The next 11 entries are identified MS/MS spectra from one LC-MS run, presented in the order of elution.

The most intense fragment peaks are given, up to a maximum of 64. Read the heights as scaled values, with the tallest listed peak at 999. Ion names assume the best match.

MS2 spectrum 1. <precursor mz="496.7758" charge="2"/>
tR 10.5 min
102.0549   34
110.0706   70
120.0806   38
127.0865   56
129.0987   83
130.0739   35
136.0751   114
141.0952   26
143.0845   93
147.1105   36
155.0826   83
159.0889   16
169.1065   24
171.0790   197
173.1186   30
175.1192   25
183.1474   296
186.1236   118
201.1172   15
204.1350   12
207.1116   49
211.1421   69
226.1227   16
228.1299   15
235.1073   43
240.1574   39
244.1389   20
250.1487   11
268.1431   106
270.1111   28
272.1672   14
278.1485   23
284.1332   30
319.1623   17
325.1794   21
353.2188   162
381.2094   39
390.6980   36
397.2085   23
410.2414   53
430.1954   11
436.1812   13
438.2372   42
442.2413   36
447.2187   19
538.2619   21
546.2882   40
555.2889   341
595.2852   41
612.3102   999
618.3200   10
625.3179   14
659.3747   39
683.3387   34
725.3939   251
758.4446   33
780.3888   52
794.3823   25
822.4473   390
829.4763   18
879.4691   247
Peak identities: 186.1236 = y2-H2O, 136.0751 = Imm-Y, 207.1116 = a2, 235.1073 = b2, 546.2882 = y5, 659.3747 = y6, 147.1105 = y1, 758.4446 = y7, 447.2187 = y4, 829.4763 = y8, 319.1623 = y3, 204.1350 = y2, 430.1954 = y4-NH3
Top candidate: YAVIVQDGK, probability 0.90
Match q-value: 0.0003

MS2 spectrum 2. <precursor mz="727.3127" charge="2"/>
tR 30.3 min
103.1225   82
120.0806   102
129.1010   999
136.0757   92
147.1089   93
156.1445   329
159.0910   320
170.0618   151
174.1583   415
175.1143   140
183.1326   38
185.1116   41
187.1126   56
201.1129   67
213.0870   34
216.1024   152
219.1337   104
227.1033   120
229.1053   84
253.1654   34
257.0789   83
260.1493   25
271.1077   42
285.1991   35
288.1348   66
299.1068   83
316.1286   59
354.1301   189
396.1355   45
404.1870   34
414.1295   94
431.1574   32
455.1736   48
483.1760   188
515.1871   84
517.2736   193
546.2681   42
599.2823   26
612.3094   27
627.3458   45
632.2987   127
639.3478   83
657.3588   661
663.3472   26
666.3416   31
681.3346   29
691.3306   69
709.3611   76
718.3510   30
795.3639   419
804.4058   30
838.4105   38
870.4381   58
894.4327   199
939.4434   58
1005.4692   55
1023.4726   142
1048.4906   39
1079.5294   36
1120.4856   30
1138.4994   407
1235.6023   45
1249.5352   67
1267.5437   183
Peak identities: 795.3639 = y6, 1138.4994 = y9, 159.0910 = Imm-W, 894.4327 = y7, 517.2736 = y4, 1267.5437 = y10, 1023.4726 = y8, 632.2987 = y5, 136.0757 = Imm-Y, 1249.5352 = y10-H2O, 288.1348 = a2, 316.1286 = b2, 1005.4692 = y8-H2O, 404.1870 = y3, 431.1574 = b3, 1120.4856 = y9-H2O
Top candidate: WEDEVYDLNDR, probability 0.99
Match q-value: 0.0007

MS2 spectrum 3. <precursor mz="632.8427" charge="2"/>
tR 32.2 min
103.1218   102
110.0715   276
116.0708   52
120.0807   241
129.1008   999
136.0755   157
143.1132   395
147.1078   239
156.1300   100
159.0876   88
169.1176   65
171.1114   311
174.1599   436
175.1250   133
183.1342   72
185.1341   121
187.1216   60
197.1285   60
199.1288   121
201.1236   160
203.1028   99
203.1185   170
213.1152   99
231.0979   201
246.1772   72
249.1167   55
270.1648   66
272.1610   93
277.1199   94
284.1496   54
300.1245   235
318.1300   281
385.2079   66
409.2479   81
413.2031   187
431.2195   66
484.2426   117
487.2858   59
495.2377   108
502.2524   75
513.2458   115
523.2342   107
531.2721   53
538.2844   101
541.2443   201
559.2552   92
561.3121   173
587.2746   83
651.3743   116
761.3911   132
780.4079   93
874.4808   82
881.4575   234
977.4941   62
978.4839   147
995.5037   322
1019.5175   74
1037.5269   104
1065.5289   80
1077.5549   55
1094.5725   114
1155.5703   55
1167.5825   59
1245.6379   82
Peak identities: 129.1008 = y1-H2O, 995.5037 = y8, 171.1114 = b2, 881.4575 = y7, 136.0755 = Imm-Y, 978.4839 = y8-NH3, 651.3743 = y5, 1094.5725 = y9, 538.2844 = y4, 780.4079 = y6, 409.2479 = y3, 1019.5175 = b9, 246.1772 = y2, 977.4941 = y8-H2O, 1077.5549 = y9-NH3
Top candidate: GLVNTEIEYVK, probability 0.99
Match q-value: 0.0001

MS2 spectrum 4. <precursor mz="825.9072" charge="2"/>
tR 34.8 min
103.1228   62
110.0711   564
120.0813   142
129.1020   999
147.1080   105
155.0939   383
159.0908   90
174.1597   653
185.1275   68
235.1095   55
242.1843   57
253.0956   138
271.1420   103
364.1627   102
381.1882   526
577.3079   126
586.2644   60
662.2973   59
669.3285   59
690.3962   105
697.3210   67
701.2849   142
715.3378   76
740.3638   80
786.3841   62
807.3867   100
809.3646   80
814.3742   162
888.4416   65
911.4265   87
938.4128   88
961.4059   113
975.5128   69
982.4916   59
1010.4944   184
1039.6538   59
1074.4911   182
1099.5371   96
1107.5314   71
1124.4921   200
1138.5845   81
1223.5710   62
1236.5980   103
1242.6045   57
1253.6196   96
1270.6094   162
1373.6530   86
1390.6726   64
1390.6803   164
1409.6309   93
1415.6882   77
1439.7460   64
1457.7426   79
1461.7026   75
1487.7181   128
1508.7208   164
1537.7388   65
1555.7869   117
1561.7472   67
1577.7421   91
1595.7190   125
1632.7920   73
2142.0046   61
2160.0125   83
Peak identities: 129.1020 = y1-H2O, 1124.4921 = y9, 120.0813 = Imm-F, 1409.6309 = y12, 159.0908 = Imm-W, 938.4128 = y8, 809.3646 = y7, 1537.7388 = y13, 1223.5710 = y10, 662.2973 = y6, 242.1843 = b2
Top candidate: LKDAVWEFDGDVEK, probability 0.90
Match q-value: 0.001

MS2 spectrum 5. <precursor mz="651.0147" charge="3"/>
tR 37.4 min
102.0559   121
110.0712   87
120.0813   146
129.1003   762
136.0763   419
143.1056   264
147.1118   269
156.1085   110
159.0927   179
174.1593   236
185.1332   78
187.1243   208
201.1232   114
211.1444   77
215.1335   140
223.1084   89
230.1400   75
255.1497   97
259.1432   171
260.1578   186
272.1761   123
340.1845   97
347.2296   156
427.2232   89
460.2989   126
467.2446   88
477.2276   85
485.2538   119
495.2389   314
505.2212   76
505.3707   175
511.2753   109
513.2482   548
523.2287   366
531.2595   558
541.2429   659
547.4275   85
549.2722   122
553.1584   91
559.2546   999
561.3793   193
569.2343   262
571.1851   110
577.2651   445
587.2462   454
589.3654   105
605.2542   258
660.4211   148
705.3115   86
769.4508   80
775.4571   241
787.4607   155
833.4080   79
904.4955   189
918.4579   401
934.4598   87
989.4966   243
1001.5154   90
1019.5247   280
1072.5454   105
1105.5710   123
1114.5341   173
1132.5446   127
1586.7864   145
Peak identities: 136.0763 = Imm-Y, 1019.5247 = y9, 147.1118 = y1, 775.4571 = y7, 904.4955 = y8, 347.2296 = y3, 660.4211 = y6, 1586.7864 = b14-H2O, 272.1761 = y5-H2O 2+, 102.0559 = Imm-E, 1001.5154 = y9-H2O, 769.4508 = b7
Top candidate: ITKPLESYDEDVTLSLK, probability 0.90
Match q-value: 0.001

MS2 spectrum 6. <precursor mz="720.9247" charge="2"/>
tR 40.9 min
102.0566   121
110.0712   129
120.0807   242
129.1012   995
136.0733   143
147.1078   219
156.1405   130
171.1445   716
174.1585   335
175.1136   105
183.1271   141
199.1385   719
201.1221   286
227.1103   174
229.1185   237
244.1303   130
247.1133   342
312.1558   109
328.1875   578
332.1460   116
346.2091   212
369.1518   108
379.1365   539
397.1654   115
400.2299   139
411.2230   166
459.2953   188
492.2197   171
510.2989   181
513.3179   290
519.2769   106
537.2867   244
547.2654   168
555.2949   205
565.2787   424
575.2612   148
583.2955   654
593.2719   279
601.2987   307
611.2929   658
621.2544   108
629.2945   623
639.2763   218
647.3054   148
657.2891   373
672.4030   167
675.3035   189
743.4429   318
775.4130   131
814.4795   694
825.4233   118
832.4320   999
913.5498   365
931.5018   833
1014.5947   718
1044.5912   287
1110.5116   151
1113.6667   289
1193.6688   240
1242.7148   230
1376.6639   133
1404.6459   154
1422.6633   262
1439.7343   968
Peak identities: 129.1012 = y1-H2O, 1014.5947 = y10, 814.4795 = y8, 328.1875 = b3, 913.5498 = y9, 743.4429 = y7, 1113.6667 = y11, 1242.7148 = y12, 346.2091 = y3, 459.2953 = y4, 510.2989 = b5-H2O, 672.4030 = y6, 102.0566 = Imm-E
Top candidate: VVEVTVAANVLAQK, probability 0.99
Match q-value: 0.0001

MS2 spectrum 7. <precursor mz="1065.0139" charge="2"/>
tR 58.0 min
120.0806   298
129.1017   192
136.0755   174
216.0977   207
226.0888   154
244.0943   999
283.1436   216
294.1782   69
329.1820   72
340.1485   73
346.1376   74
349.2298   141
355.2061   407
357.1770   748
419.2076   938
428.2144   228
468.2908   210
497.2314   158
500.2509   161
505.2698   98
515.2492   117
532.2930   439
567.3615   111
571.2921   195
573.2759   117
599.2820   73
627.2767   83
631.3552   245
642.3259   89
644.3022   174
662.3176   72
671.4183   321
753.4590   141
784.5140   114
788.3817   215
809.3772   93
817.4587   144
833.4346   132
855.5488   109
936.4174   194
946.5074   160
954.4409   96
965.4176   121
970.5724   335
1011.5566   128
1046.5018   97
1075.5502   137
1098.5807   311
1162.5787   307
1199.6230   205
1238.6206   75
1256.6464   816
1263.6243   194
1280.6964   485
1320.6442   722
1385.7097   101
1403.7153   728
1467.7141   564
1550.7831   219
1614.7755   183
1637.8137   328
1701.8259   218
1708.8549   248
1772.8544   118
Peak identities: 244.0943 = b2, 419.2076 = y3, 1256.6464 = y12-CH4SO, 357.1770 = b3, 1403.7153 = y13-CH4SO, 1320.6442 = y12, 1467.7141 = y13, 532.2930 = y4, 355.2061 = y3-CH4SO, 1637.8137 = y15-CH4SO, 1098.5807 = y10-CH4SO, 1162.5787 = y10, 120.0806 = Imm-F, 1708.8549 = y16-CH4SO, 631.3552 = y5, 428.2144 = b4, 1550.7831 = y14-CH4SO, 1701.8259 = y15, 468.2908 = y4-CH4SO, 216.0977 = a2, 1199.6230 = y11-CH4SO, 1263.6243 = y11, 1614.7755 = y14, 644.3022 = b6-H2O, 946.5074 = y8, 497.2314 = b5-H2O, 817.4587 = y7, 753.4590 = y7-CH4SO, 1075.5502 = y9, 1772.8544 = y16, 515.2492 = b5, 573.2759 = y10-NH3 2+, 567.3615 = y5-CH4SO, 809.3772 = b7, 340.1485 = b3-NH3, 329.1820 = a3, 662.3176 = b6
Top candidate: NEIASFFGTSEESVVLPM[Oxidation]R, probability 0.99
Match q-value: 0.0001

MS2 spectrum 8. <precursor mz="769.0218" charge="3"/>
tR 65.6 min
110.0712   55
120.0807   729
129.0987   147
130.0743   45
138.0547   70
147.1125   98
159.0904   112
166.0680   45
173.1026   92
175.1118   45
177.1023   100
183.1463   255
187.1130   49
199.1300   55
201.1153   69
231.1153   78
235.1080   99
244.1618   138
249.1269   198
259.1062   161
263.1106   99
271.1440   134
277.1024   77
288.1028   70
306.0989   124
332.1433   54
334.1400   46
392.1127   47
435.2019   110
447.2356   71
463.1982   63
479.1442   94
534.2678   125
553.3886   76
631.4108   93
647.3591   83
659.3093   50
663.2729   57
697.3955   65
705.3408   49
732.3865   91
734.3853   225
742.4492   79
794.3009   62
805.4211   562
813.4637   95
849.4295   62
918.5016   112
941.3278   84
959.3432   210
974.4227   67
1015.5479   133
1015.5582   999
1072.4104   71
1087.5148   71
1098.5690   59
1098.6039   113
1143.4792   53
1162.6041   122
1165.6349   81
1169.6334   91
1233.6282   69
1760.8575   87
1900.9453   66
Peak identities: 1015.5582 = y10, 120.0807 = Imm-F, 805.4211 = y8, 734.3853 = y7, 959.3432 = b8, 249.1269 = a2, 259.1062 = b2-H2O, 534.2678 = y5, 1162.6041 = y11, 159.0904 = Imm-W, 918.5016 = y9, 235.1080 = FS internal, 147.1125 = y1, 479.1442 = SDEM[Oxidation] internal, 1169.6334 = y12-CH4SO, 1760.8575 = y17-CH4SO, 941.3278 = b8-H2O, 647.3591 = y6, 447.2356 = y4, 1233.6282 = y12, 463.1982 = b4-H2O, 794.3009 = b7-H2O, 1143.4792 = b10, 392.1127 = DEM[Oxidation] internal, 334.1400 = b3
Top candidate: EFGFSDEM[Oxidation]IAM[Oxidation]PIASLSGGWK, probability 0.99
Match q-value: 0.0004

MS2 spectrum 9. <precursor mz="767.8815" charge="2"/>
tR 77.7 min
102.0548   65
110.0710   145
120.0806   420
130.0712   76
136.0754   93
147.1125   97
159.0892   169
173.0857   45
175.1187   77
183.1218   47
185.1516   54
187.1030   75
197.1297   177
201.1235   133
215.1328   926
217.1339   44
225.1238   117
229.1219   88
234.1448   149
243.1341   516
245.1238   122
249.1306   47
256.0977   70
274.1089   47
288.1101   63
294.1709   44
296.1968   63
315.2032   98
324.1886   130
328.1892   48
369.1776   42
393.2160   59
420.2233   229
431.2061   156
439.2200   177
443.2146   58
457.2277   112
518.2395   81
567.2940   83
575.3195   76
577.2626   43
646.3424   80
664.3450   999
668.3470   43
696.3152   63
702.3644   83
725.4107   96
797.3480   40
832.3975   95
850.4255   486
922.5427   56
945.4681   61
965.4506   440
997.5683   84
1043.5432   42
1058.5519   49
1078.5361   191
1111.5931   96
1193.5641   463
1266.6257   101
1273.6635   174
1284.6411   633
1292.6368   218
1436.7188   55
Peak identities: 664.3450 = y5, 243.1341 = b2, 850.4255 = y6, 1193.5641 = y9, 965.4506 = y7, 120.0806 = Imm-F, 420.2233 = y3, 1292.6368 = y10, 1078.5361 = y8, 439.2200 = b4-H2O, 159.0892 = Imm-W, 431.2061 = WPF internal, 234.1448 = y2, 324.1886 = b3-H2O, 225.1238 = b2-H2O, 457.2277 = b4, 147.1125 = y1, 567.2940 = y4, 518.2395 = PFWS internal, 102.0548 = a1, 443.2146 = VDID internal, 328.1892 = LVD internal
Top candidate: ELVDIDWPFWSK, probability 0.99
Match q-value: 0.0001

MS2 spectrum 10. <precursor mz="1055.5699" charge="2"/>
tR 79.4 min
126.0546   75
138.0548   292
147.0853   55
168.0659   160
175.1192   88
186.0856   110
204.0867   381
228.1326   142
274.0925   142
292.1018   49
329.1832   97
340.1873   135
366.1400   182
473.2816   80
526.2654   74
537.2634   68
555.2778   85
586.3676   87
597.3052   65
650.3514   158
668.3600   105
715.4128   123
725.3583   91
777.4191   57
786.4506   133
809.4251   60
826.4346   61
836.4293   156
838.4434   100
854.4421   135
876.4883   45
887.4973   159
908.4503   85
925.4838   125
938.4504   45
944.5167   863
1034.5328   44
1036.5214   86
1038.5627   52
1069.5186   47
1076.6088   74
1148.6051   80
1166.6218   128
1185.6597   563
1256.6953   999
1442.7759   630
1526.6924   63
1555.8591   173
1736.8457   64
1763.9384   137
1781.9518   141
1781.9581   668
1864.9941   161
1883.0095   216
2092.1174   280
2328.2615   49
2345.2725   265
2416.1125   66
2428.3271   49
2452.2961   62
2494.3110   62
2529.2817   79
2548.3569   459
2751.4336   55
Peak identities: 1256.6953 = y12, 944.5167 = y9, 1442.7759 = y13, 1185.6597 = y11, 1883.0095 = y17, 1555.8591 = y14, 1864.9941 = y17-H2O, 887.4973 = y8, 650.3514 = b6-H2O, 836.4293 = b7-H2O, 228.1326 = b2, 1781.9518 = y16, 1763.9384 = y16-H2O, 340.1873 = PEL internal, 854.4421 = b7, 786.4506 = y7, 1166.6218 = b10, 925.4838 = b8, 715.4128 = y6, 186.0856 = NA internal, 668.3600 = b6, 329.1832 = b3, 725.3583 = PELWAQ internal, 175.1192 = y1, 586.3676 = y5, 1036.5214 = b9-NH3, 555.2778 = b5, 908.4503 = b8-NH3, 1148.6051 = b10-H2O, 473.2816 = y4, 526.2654 = PELW internal, 537.2634 = b5-H2O, 597.3052 = PELWA internal
Top candidate: INTPELWAQLGTAELNALR, probability 0.99
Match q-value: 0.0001

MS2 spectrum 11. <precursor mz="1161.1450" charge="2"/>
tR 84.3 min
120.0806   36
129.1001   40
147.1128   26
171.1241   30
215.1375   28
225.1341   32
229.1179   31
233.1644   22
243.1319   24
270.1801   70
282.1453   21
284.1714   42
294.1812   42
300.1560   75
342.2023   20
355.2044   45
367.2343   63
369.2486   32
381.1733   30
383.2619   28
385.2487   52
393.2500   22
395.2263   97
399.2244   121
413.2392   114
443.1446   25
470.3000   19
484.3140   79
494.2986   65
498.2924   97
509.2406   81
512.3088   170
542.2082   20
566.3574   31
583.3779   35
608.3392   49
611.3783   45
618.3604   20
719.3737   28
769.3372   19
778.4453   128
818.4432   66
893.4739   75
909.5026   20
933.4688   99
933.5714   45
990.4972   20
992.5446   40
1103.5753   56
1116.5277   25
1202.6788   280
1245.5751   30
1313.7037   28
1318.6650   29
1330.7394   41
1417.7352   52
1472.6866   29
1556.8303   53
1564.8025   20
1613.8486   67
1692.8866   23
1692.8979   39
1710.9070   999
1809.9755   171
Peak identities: 1710.9070 = y16, 1202.6788 = y11, 1809.9755 = y17, 512.3088 = b5, 778.4453 = y7, 413.2392 = b4, 395.2263 = b4-H2O, 484.3140 = a5, 300.1560 = b3, 893.4739 = y8, 270.1801 = GLV internal, 1613.8486 = y15, 494.2986 = b5-H2O, 1556.8303 = y14, 608.3392 = y5, 611.3783 = b6, 294.1812 = y2, 1330.7394 = y12, 992.5446 = y9, 1692.8979 = y16-H2O, 120.0806 = Imm-F, 583.3779 = a6, 369.2486 = GLVV internal, 215.1375 = a2, 1313.7037 = y12-NH3, 147.1128 = y1, 243.1319 = b2, 393.2500 = y3, 282.1453 = b3-H2O
Top candidate: EIGLVVPGPEQPLVDGISQVFK, probability 0.99
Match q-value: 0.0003

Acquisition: Cleavage enzyme: trypsin.